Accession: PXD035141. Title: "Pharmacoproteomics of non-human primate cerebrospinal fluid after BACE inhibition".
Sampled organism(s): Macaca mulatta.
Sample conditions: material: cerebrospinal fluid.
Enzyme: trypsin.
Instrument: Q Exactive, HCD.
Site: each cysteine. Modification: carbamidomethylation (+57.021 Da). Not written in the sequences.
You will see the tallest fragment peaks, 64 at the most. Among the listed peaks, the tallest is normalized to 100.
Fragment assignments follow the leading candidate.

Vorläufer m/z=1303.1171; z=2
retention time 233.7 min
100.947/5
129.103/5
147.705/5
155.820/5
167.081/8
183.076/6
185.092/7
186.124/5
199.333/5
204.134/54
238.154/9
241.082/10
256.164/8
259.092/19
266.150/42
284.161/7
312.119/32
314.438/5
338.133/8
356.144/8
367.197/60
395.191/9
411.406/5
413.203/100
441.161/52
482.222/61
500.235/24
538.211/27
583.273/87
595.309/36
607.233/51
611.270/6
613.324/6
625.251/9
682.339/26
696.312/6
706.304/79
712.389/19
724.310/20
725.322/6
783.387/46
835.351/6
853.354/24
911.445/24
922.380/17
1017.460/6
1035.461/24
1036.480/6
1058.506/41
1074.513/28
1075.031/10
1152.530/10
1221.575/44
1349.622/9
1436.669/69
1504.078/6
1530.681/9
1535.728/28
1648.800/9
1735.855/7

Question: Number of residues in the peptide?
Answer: It has 23 residues.

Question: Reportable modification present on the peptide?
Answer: No, none.

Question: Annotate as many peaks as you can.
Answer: 204.134 is y2 +GK | 367.197 is y3 +Y | 482.222 is y4 +D | 583.273 is y5 +T | 682.339 is y6 +V | 783.387 is y7 +T | 911.445 is y8 +Q | 1058.506 is y9 +F | 1221.575 is y10 +Y | 1349.622 is y11 +Q | 1436.669 is y12 +S | 1535.728 is y13 +V | 1648.800 is y14 +L | 1735.855 is y15 +S | 1074.513 is y19^2+ | 129.103 is y1-H2O | 186.124 is y2-H2O | 183.076 is b2-NH3 | 312.119 is b3-NH3 | 441.161 is b4-NH3 | 538.211 is b5-NH3 | 625.251 is b6-NH3 | 724.310 is b7-NH3 | 853.354 is b8-NH3 | 1152.530 is b11-NH3 | 1530.681 is b14-NH3 | 167.081 is int. PS-H2O | 185.092 is int. PS | 241.082 is int. EE-H2O | 259.092 is int. EE | 266.150 is int. PSV-H2O | 284.161 is int. PSV | 338.133 is int. EEP-H2O | 356.144 is int. EEP | 413.203 is int. EPSV | 500.235 is int. PSVES

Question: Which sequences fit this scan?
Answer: QAEEPSVESLVSQYFQTVTDYGK
Reliability: 0.99

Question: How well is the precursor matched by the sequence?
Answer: m/z calculated: 1303.1188. Resulting error: -1.3 ppm.